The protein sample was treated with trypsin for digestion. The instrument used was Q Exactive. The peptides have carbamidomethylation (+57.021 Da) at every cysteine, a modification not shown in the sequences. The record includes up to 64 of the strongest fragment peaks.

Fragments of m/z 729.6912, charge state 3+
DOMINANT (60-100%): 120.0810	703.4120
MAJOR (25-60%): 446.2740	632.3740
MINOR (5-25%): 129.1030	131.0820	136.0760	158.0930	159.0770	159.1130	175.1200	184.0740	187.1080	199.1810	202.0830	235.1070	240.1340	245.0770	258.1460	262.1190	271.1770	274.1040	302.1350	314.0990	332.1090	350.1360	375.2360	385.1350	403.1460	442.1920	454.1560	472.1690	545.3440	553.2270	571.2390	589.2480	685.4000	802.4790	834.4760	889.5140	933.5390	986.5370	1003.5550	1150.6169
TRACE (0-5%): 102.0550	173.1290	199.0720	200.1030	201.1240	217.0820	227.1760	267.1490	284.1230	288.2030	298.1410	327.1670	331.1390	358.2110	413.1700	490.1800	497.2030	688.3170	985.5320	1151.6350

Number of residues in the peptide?
The peptide has 21 residues.

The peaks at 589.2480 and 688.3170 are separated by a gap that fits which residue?
Peak-to-peak difference 99.0690; matches valine (V), residue mass 99.0684.

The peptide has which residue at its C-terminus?
Arginine, i.e. R.

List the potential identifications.
SADESVVSDFFNSVASVASLR (confidence 99%)

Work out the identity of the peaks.
mz,ion
102.0550,imm(E)
120.0810,imm(F)
131.0820,a2
158.0930,y1-NH3
159.0770,b2
159.1130,int(SV-CO)
173.1290,int(SL-CO)
175.1200,y1
184.0740,int(NS-H2O)
187.1080,int(SV)
199.0720,int(ES-H2O)
201.1240,int(SL)
202.0830,int(NS)
217.0820,int(ES)
240.1340,int(SVA-H2O)
245.0770,int(DE)
258.1460,int(SVA)
262.1190,int(FN)
271.1770,y2-NH3
274.1040,b3
284.1230,int(VSD-H2O)
288.2030,y2
302.1350,int(VSD)
314.0990,int(DES-H2O)
332.1090,int(DES)
350.1360,int(SDF)
358.2110,y3-NH3
375.2360,y3
385.1350,b4-H2O
403.1460,b4
446.2740,y4
472.1690,b5-H2O
490.1800,b5
497.2030,int(SDFF)
545.3440,y5
571.2390,b6-H2O
589.2480,b6
632.3740,y6
685.4000,y7-H2O
688.3170,b7
703.4120,y7
802.4790,y8
889.5140,y9
986.5370,y10-NH3
1003.5550,y10
1150.6169,y11

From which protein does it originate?
Nuclear localization sequence binding protein (NCU03092, Q7SCZ4), residues 294 to 314.

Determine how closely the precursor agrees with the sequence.
The calculated m/z is 729.6903, so the error is +1.2 ppm.

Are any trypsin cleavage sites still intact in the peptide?
No site was missed.